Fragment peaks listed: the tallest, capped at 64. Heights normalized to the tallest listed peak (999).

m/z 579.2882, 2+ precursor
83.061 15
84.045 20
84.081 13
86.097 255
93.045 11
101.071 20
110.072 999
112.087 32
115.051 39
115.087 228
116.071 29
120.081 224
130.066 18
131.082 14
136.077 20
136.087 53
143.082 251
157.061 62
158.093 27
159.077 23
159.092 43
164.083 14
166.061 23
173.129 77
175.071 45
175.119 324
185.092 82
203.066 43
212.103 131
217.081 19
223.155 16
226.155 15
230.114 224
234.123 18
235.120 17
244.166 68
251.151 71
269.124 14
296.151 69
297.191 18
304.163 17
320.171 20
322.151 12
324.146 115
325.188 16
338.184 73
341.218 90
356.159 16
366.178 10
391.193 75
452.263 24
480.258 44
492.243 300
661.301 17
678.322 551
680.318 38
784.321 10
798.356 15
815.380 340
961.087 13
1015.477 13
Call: AASLHWTSER
How sure: 99%
Other possibilities: none close
Modified residues: none
Molecular formula: C50H76N16O16
Theoretical neutral mass: 1156.5625 Da
Matched intensity: 79%
Bonds covered: 8 of 9
Organism: Mus musculus
Observed mass: 1156.562 Da
Order not fixed by the main ion series: none
Fragment assignments:
- 84.05: Imm-E-H2O
- 86.10: Imm-L/I
- 110.07: Imm-H
- 112.09: Imm-R-NH3
- 115.09: a2
- 131.08: int AS-CO
- 143.08: b2
- 158.09: y1-NH3
- 159.08: int AS
- 159.09: Imm-W
- 175.12: y1
- 212.10: b3-H2O
- 217.08: int SE
- 223.16: int LH-CO
- 230.11: b3
- 251.15: int LH
- 296.15: int HW-CO
- 304.16: y2
- 320.17: int SLH-H2O
- 324.15: int HW
- 325.19: b4-H2O
- 338.18: int SLH
- 391.19: y3
- 452.26: a5
- 480.26: b5
- 492.24: y4
- 661.30: y5-NH3
- 678.32: y5
- 798.36: y6-NH3
- 815.38: y6

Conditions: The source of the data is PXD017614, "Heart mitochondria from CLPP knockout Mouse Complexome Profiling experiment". In terms of species, the sample is from Mus musculus. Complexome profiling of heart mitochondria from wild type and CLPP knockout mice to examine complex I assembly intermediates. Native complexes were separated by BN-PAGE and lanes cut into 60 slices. Sample conditions: material: heart mitochondria; extract: digitonin, BN-PAGE gel slices. The digest was prepared with trypsin. Instrument | Q Exactive. Fragments with a clear isotope pattern were recalculated as singly charged ions.